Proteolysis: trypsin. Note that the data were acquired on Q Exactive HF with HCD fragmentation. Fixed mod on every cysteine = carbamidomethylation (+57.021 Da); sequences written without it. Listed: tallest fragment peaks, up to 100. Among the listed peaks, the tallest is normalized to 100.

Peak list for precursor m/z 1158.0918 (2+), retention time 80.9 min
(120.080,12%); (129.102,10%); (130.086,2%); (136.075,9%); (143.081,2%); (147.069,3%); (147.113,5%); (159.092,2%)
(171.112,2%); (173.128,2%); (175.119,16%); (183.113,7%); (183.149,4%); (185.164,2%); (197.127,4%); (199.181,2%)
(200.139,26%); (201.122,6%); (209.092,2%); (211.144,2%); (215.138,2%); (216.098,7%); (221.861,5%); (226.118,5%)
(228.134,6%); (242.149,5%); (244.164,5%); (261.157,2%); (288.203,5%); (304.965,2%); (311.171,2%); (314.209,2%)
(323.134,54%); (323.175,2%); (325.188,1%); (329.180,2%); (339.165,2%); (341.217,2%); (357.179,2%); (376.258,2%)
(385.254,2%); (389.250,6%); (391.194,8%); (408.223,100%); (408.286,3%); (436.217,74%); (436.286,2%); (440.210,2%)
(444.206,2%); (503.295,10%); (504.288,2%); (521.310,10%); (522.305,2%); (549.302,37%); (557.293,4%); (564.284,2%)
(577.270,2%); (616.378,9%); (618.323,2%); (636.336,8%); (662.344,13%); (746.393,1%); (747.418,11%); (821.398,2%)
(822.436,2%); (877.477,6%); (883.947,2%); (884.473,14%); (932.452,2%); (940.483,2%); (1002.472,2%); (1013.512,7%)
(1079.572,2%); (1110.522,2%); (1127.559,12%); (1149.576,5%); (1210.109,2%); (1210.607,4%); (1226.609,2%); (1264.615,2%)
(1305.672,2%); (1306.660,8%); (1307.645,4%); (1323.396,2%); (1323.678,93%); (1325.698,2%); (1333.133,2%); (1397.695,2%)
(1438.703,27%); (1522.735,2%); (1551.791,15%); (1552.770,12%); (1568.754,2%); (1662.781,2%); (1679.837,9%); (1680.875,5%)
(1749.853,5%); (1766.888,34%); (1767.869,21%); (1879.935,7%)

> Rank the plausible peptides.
{"[Gln->pyro-Glu]-QPNIISQLDPVNEHMLNTIR": "99%"}

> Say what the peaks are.
m/z 173.128: internal IS-CO
m/z 175.119: y1
m/z 183.113: internal IS-H2O
m/z 197.127: internal PV
m/z 200.139: internal NI-CO
m/z 201.122: internal IS
m/z 209.092: b2
m/z 215.138: internal TI
m/z 216.098: internal SQ
m/z 228.134: internal NI
m/z 242.149: internal QL
m/z 288.203: y2
m/z 311.171: internal PVN
m/z 314.209: internal IIS
m/z 323.134: b3
m/z 325.188: internal PNI
m/z 329.180: internal ISQ
m/z 341.217: internal NII
m/z 389.250: y3
m/z 408.223: a4
m/z 436.217: b4
m/z 440.210: internal PVNE
m/z 444.206: internal SQLD
m/z 503.295: y4
m/z 521.310: a5
m/z 549.302: b5
m/z 577.270: internal PVNEH
m/z 616.378: y5
m/z 618.323: b6-H2O
m/z 636.336: b6
m/z 662.344: y11++
m/z 746.393: b7-H2O
m/z 747.418: y6
m/z 877.477: b8
m/z 883.947: y15++
m/z 884.473: y7
m/z 940.483: y16++
m/z 1013.512: y8
m/z 1110.522: y9-NH3
m/z 1127.559: y9
m/z 1149.576: parent-NH3++
m/z 1305.672: y11-H2O
m/z 1306.660: y11-NH3
m/z 1323.678: y11
m/z 1438.703: y12
m/z 1551.791: y13
m/z 1568.754: b14
m/z 1679.837: y14
m/z 1749.853: y15-NH3
m/z 1766.888: y15

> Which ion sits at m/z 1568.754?
The ion b14 accounts for m/z 1568.754: the first 14 residues (QPNIISQLDPVNEH), charge 1+.

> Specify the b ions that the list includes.
b2, b3, b4, b5, b6, b8 and b14.

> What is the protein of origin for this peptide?
ATP-dependent RNA helicase A (Dhx9, O70133), residues 1118 to 1137.

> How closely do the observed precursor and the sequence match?
The error is -2.1 ppm relative to the theoretical m/z of 1158.0943.